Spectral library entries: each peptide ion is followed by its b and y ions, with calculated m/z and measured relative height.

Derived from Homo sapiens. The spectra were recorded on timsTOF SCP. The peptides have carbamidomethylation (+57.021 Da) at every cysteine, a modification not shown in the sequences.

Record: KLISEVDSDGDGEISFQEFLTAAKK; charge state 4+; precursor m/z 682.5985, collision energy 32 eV
355.270	73	b3
436.740	100	b8++
518.295	30	y9++
518.330	38	y5
571.345	45	b5
591.830	43	y10++
631.414	43	y6
635.346	62	y11++
691.888	41	y12++
784.920	72	y14++
785.440	39	b7
870.944	37	y16++
907.525	27	y8
928.457	59	y17++
971.973	42	y18++
987.499	37	b9
1035.583	20	y9
1044.521	16	b10
1216.569	5	b12

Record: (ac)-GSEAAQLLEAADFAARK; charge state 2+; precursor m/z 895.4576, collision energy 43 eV
316.114	32	b3
387.151	54	b4
445.288	67	y4
458.188	100	b5
586.247	38	b6
592.357	78	y5
699.331	41	b7
707.383	27	y6
778.421	33	y7
812.415	21	b8
849.458	34	y8
941.457	34	b9
978.500	35	y9
1091.584	21	y10
1204.668	36	y11

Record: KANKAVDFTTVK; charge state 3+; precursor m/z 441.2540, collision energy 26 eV
257.161	69	b5++
347.229	73	y3
405.224	39	y7++
488.267	66	b9++
561.811	67	y10++
588.325	48	b11++
597.330	100	y11++
874.478	54	b8
975.526	36	b9

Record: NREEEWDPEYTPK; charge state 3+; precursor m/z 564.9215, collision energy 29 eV
244.166	55	y2
345.213	25	y3
367.690	56	y6++
400.194	71	b3
422.683	73	b6++
508.277	43	y4
528.723	52	b8++
529.237	12	b4
637.319	74	y5
658.279	45	b5
734.372	55	y6
849.399	100	y7
959.385	37	b7
1035.478	47	y8

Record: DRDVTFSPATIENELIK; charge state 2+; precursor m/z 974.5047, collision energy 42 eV
587.278	77	b5
745.409	37	y6
821.379	74	b7
959.541	100	y8
1090.516	81	b10
1127.631	68	y10
1203.600	47	b11

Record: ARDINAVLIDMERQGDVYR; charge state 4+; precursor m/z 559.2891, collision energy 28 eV
285.653	8	b5++
321.172	36	b6++
343.172	14	b3
370.706	37	b7++
437.251	29	y3
447.233	26	y7++
511.754	24	y8++
570.299	50	b5
577.275	38	y9++
609.299	23	y5
634.788	100	y10++
641.337	45	b6
691.330	45	y11++
737.358	22	y6
740.405	25	b7
747.872	74	y12++
749.396	31	b13++
797.406	12	y13++
853.489	39	b8

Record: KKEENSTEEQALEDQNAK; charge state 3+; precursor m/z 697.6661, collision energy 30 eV
257.197	57	b2
332.193	93	y3
386.240	70	b3
409.206	7	y7++
444.725	84	y8++
460.251	51	y4
538.249	83	b9++
575.278	37	y5
602.278	80	b10++
637.797	67	y11++
688.320	42	y12++
694.339	50	b12++
704.321	100	y6
716.357	97	b6
758.860	60	b13++
816.373	90	b14++
817.405	69	y7
880.403	97	b15++
888.442	8	y8
917.901	89	y16++
981.948	80	y17++
1075.490	48	b9

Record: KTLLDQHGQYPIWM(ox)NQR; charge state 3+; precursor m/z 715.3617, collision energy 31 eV
480.740	68	y7++
511.275	100	b9++
571.345	76	b5
592.807	64	b10++
626.301	59	y9++
697.875	61	b12++
750.335	55	y5
787.370	65	y12++
901.426	62	y14++
960.472	30	y7
1008.491	49	y16++
1021.543	7	b9
1123.535	64	y8

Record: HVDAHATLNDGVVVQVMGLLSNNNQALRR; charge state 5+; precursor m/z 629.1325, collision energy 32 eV
237.135	7	b2
316.151	32	b6++
352.162	18	b3
423.199	28	b4
423.217	34	b8++
480.238	24	b9++
493.268	20	y8++
536.784	24	y9++
537.752	27	b10++
560.258	21	b5
566.263	53	b11++
593.326	30	y10++
615.797	100	b12++
631.295	24	b6
649.868	24	y11++
665.331	32	b13++
678.379	80	y12++
714.865	15	b14++
732.342	18	b7
743.899	47	y13++
778.894	11	b15++
793.433	18	y14++
828.429	22	b16++
845.426	21	b8
857.462	30	y15++
871.486	21	y7
893.949	22	b17++
906.997	18	y16++
956.531	27	y17++
1131.518	17	b11
1230.586	12	b12

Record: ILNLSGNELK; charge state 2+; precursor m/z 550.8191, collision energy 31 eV
227.175	20	b2
260.197	13	y2
341.218	26	b3
454.302	17	b4
503.282	12	y4
541.334	14	b5
560.304	30	y5
598.356	12	b6
647.336	100	y6
760.420	29	y7
841.441	13	b8
874.463	60	y8
987.547	21	y9